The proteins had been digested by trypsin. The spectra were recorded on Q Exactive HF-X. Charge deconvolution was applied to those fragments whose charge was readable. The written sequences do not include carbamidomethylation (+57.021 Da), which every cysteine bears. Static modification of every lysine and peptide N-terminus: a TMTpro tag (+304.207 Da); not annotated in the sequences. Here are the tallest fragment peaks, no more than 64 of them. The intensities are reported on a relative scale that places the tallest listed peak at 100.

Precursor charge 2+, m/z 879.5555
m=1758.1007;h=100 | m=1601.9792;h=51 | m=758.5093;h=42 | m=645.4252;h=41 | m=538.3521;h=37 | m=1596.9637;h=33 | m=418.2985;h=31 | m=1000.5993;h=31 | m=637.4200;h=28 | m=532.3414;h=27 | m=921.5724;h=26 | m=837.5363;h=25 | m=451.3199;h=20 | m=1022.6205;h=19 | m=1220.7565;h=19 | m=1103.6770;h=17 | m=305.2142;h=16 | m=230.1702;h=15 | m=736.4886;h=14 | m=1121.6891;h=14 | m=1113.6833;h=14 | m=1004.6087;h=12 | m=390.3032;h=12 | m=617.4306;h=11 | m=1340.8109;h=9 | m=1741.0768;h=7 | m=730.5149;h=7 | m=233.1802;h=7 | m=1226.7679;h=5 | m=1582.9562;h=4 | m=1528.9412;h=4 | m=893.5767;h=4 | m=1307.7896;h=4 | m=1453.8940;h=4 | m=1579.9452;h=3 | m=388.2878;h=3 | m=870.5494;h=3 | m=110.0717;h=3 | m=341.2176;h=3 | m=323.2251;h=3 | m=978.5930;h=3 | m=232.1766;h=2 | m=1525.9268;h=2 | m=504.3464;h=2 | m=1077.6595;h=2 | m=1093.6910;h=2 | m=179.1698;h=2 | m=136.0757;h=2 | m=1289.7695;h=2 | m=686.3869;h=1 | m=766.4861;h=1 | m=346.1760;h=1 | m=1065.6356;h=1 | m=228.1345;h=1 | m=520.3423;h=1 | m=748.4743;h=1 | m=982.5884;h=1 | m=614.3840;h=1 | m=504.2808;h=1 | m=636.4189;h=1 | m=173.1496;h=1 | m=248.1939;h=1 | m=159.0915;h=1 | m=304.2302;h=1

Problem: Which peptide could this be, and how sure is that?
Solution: LNLLYTVVSK
ID confidence: firm

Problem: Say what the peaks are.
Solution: Y immonium = 136.08, internal-NL = 228.13, whole tag = 305.21, internal-NLL = 341.22, a(1) = 390.30, b(1) = 418.30, y(1) = 451.32, internal-NLLY = 504.28, a(2) = 504.35, y(2)-H2O = 520.34, b(2) = 532.34, y(2) = 538.35, a(3) = 617.43, y(3) = 637.42, b(3) = 645.43, a(4) = 730.51, y(4) = 736.49, b(4) = 758.51, y(5) = 837.54, p-H2O²⁺ = 870.55, a(5) = 893.58, b(5) = 921.57, y(6)-H2O = 982.59, y(6) = 1000.60, b(6)-H2O = 1004.61, b(6) = 1022.62, a(7) = 1093.69, b(7)-H2O = 1103.68, y(7) = 1113.68, b(7) = 1121.69, b(8) = 1220.76, y(8) = 1226.77, b(9)-H2O = 1289.77, b(9) = 1307.79, y(9) = 1340.81, p = 1758.10

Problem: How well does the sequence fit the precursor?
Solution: Theoretical m/z 879.5547; mass error +0.9 ppm.

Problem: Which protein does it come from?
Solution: Glutamine--tRNA ligase (QARS, A0A9F2WF58), residues 495 to 504.

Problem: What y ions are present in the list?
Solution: y1, y2, y3, y4, y5, y6, y7, y8 and y9.